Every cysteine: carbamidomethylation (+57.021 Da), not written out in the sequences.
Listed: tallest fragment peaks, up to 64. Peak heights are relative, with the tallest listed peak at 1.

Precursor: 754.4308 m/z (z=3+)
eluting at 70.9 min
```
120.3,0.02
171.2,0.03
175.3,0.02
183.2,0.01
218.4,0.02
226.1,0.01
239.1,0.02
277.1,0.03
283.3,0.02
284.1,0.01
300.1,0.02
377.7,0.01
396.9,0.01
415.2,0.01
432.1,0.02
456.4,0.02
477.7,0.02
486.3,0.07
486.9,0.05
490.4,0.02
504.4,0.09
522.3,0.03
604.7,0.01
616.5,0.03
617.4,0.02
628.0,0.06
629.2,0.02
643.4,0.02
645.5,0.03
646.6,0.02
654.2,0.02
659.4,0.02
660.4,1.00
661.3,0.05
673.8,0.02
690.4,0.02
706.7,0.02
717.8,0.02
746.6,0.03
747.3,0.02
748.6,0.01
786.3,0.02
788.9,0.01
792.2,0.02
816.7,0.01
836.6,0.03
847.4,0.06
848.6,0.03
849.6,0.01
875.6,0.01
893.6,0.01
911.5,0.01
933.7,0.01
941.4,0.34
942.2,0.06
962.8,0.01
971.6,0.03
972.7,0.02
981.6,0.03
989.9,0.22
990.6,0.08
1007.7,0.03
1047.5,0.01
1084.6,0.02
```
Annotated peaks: y7 = 746.6; y9 +PQ = 971.6; y9(2+) = 486.3; y17(2+) = 941.4; y17(3+) = 628.0; y18(2+) +P = 989.9; y18(3+) = 660.4; b2 +LG = 171.2; immonium F = 120.3; y9 iso1 = 972.7
Sequence: LGLPPITRPTPFPQNSLSAVR - fairly confident, 90%
Modifications: none
Theoretical neutral mass: 2260.2692 Da
Precursor error: +0.6 ppm
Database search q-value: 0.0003
Taxon: Methylorubrum extorquens
Observed mass: 2260.271 Da
Residues whose order the peaks leave open: L1-G2, P5-F12, P13-Q14, N15-R21

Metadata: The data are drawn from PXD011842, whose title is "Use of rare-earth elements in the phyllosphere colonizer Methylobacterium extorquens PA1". In terms of species, the sample is from Methylorubrum extorquens PA1. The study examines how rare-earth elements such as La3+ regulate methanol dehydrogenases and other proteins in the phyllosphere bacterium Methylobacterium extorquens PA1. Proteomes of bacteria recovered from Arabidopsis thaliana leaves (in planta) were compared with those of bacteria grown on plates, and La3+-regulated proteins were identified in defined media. The sample: strain: PA1; material: bacterial cells. Enzymatic digestion was performed using trypsin. Instrument: Orbitrap Fusion (fragmentation by HCD). Fragment m/z values are accurate only to about 0.5.